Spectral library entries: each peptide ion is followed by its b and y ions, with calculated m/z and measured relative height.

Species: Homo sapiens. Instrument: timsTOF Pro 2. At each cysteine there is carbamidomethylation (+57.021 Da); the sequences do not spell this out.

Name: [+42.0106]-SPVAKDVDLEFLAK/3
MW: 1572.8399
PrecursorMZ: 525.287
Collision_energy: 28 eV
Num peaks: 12
218.150 20 y2
331.234 13 y3
467.766 14 y8++
478.302 15 y4
525.279 17 y9++
525.303 20 b5
589.327 12 y10++
607.345 56 y5
622.314 21 b11++
720.429 45 y6
835.456 100 y7
934.524 14 y8

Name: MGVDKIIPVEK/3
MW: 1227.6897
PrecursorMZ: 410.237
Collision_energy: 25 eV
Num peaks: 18
276.155 24 y2
288.138 19 b3
375.224 24 y3
379.217 22 b7++
403.165 28 b4
413.773 34 y7++
471.287 38 y8++
472.277 100 y4
520.821 24 y9++
531.260 22 b5
549.332 16 y10++
585.361 61 y5
644.344 63 b6
698.445 40 y6
757.428 17 b7
826.540 27 y7
941.567 19 y8
953.549 19 b9

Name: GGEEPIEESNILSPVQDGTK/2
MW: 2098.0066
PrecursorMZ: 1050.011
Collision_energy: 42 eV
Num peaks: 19
305.182 99 y3
373.135 81 b4
470.188 89 b5
548.267 30 y5
583.272 55 b6
712.315 100 b7
744.389 81 y7
831.421 92 y8
841.357 92 b8
928.389 74 b9
944.505 84 y9
1042.432 16 b10
1057.589 73 y10
1155.516 76 b11
1171.632 71 y11
1258.664 65 y12
1268.600 73 b12
1355.633 64 b13
1387.706 12 y13